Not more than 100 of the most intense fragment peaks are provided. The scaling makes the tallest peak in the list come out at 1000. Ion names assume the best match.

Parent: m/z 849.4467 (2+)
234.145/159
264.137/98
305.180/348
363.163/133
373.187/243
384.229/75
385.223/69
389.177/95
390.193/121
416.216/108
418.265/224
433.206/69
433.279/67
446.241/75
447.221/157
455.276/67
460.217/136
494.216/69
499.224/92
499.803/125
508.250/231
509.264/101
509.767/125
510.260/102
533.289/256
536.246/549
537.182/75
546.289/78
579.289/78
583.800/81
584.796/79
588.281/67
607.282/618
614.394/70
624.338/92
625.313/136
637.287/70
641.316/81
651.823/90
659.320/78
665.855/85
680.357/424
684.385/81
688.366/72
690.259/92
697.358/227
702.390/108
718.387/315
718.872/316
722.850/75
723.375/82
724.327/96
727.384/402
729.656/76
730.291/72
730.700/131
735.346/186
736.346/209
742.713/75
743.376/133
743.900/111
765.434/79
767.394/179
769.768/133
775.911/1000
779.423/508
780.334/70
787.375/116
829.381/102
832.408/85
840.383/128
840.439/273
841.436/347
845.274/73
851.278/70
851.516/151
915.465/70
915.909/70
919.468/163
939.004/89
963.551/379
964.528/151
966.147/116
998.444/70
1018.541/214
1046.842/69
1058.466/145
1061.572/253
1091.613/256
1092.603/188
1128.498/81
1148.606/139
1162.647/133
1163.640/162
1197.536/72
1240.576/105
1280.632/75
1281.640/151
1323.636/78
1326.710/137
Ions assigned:
234.145: y2
305.180: y3
363.163: int. QYA
373.187: b3
418.265: y4
433.206: int. AVFD
447.221: int. FDIA
460.217: int. PQYA
533.289: y5
536.246: b4
579.289: a5
607.282: b5
680.357: y6
718.387: y13-H2O++
718.872: y13-NH3++
727.384: y13++
735.346: b6
767.394: y14-NH3++
775.911: y14++
779.423: y7
840.439: parent-H2O++
919.468: b8
963.551: y9
1018.541: b9
1091.613: y10
1162.647: y11
1163.640: y11 isotope
1280.632: b11
Matches:
1. FPQYAQIAVFDIASK, 99%
PTMs: none | Molecular formula: C81H120N18O22 | Calculated monoisotopic mass: 1696.8825 Da | Explained intensity: 51% | Backbone bonds with an ion: 12 of 14 | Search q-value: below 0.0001 | Order not shown by the fragments: I7-A8, S14-K15

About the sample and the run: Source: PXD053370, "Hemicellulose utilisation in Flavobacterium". Sample source (organism): Flavobacterium sp. F52. Experimental condition: strain: DSM2064 (UW101); material: whole cells; medium: minimal A medium with glucose. The protein sample was treated with trypsin for digestion. Measurements were performed with Orbitrap Fusion as the instrument.